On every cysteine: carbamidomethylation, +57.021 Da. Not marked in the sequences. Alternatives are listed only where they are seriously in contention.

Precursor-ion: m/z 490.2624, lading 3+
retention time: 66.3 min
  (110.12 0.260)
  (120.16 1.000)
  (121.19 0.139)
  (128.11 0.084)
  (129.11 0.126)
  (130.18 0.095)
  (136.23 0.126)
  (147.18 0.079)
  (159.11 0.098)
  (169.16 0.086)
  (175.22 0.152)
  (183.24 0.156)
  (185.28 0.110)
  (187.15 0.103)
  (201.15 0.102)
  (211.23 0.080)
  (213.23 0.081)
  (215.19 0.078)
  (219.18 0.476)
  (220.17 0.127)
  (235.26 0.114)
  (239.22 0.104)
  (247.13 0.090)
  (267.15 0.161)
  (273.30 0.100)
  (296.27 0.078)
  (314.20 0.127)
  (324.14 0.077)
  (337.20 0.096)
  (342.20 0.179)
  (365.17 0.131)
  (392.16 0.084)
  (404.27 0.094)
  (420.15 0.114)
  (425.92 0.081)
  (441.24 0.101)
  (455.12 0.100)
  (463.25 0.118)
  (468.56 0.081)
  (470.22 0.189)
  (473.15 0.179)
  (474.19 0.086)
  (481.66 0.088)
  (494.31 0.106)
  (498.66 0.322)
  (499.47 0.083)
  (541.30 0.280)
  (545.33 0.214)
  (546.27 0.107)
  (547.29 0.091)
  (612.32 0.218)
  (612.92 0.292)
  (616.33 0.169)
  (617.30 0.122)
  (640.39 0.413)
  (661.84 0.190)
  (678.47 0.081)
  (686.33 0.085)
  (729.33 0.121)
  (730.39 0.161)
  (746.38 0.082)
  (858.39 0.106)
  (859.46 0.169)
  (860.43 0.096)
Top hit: FVGGLHELAPLCR
Estimated probability: 99%
Also possible: -
Modifications: only the fixed ones | Chemical formula: C66H105N19O17S | Precursor error: -0.2 ppm | Explained intensity: 32% | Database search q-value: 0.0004 | Observed mass: 1467.765 Da | Order not shown by the fragments: F1-V2, G3-L5, P10-C12
Peak assignments:
120.16 → imm. F
219.18 → a2
498.66 → y8²⁺
110.12 → imm. H
545.33 → y4
616.33 → y5
175.22 → y1
365.17 → y6²⁺
729.33 → y6
858.39 → y7
247.13 → b2

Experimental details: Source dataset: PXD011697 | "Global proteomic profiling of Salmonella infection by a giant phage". Derived from Salmonella phage SPN3US. Conditions of this sample: material: cells; medium: M9CA medium with glucose. The proteins had been digested by trypsin. MS instrument: Orbitrap Fusion Lumos. The fragment scans are low resolution (about ±0.5 m/z).